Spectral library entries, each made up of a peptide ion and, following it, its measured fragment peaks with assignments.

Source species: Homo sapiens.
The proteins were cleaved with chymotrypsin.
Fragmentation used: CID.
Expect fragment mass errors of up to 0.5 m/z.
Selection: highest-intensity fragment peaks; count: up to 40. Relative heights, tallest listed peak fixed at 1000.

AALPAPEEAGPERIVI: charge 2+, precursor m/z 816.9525
-----
424.24; 27 b5
574.44; 66
605.51; 73 y11^2+
623.90; 98
645.46; 28
659.66; 28
667.36; 24
680.46; 26
689.51; 1000 y13^2+
694.85; 107
695.47; 48
701.96; 103 b14^2+
717.65; 46
720.61; 44
726.45; 31 y6
727.33; 42
731.99; 32
737.51; 88
742.53; 24
746.01; 279 y14^2+
751.43; 375 b15^2+
752.06; 118
756.61; 28
771.13; 25
773.37; 26
783.47; 57 y7
795.58; 29
798.67; 62
799.42; 38
808.06; 64 parent-H2O^2+
827.04; 37
850.38; 31 b9
983.54; 25 y9
1074.26; 37
1111.09; 31
1118.76; 35
1209.62; 135 y11
1210.62; 39 y11 M+1
1377.80; 109 y13
1378.76; 26 y13 M+1
-----
Certainty: almost certain

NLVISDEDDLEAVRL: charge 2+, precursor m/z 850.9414
-----
288.22; 708 y2
327.30; 556 b3
440.32; 188 b4
458.39; 403 y4
459.35; 130 y4 M+1
587.31; 319 y5
588.34; 130 y5 M+1
737.64; 290 y13^2+
740.50; 144
777.04; 231
785.75; 871
815.48; 131 y7
825.42; 277
833.57; 300
842.33; 153
877.42; 163
930.52; 160 y8
1059.55; 140 y9
1060.53; 147
1066.75; 127
1114.52; 168 b10
1115.57; 140 b10 M+1
1130.55; 135
1174.53; 227 y10
1175.55; 184 y10 M+1
1243.58; 433 b11
1244.56; 380 b11 M+1
1261.60; 831 y11
1262.59; 696 y11 M+1
1263.57; 144
1314.59; 123 b12
1374.69; 735 y12
1375.65; 797
1376.62; 174
1396.68; 152 b13-NH3
1413.68; 787 b13
1414.66; 1000
1415.67; 224
1473.78; 157 y13
1474.73; 163 y13 M+1
-----
Certainty: almost certain

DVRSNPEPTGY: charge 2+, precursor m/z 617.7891
-----
239.14; 37 y2
340.20; 17 y3
371.19; 52 b3
417.31; 47
418.23; 28
419.20; 49 y4-H2O
436.31; 28
437.23; 761 y4
438.23; 96 y4 M+1
458.21; 21 b4
486.26; 20
498.90; 69
502.31; 51
504.35; 29
518.39; 99 b10-H2O^2+
527.34; 192 b10^2+
560.47; 21 y10^2+
566.28; 18 y5
572.31; 255 b5
573.30; 45 b5 M+1
594.99; 32
596.07; 40
599.43; 115
600.30; 105
608.94; 382 parent-H2O^2+
609.93; 19
663.27; 240 y6
664.27; 42 y6 M+1
669.38; 27 b6
777.32; 22 y7
798.41; 1000 b7
799.47; 243 b7 M+1
864.34; 59 y8
895.38; 18 b8
996.49; 117 b9
997.49; 36 b9 M+1
1020.55; 58 y9
1021.56; 18 y9 M+1
1053.53; 59 b10
1054.48; 17 b10 M+1
-----
Certainty: almost certain

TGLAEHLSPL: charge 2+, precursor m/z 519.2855
-----
229.17; 479 y2
230.15; 19
281.07; 16
316.24; 14
333.14; 13
343.17; 14
434.72; 13
439.92; 26
444.91; 54
453.68; 47 b9^2+
454.35; 37 b5-H2O
496.25; 35
497.28; 18
501.28; 14
503.21; 19
510.42; 158 parent-H2O^2+
566.35; 22 y5
605.28; 11
609.17; 11
610.39; 18
654.22; 11
672.92; 13
695.37; 25 y6
696.42; 21
706.06; 12
722.37; 40 b7
723.30; 18 b7 M+1
766.40; 75 y7
767.47; 17 y7 M+1
791.44; 44 b8-H2O
792.22; 12
809.39; 1000 b8
810.43; 237 b8 M+1
-----
Certainty: almost certain